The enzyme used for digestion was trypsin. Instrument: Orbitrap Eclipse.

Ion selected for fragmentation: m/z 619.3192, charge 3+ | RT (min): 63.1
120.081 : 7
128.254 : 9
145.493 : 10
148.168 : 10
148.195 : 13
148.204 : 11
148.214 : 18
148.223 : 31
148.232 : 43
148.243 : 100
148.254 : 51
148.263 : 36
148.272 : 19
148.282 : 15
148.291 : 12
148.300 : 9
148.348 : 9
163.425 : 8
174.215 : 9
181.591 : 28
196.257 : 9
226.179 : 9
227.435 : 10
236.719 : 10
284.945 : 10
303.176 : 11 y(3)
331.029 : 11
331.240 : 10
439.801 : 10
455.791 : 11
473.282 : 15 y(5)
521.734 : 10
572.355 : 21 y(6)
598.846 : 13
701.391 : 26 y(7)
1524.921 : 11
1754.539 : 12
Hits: {"ENEELEALNIEVAVAGR": "90%"}
Modifications: none
Share of listed intensity explained: 11%
Bond coverage: 4 of 16
Neutral mass: 1854.936 Da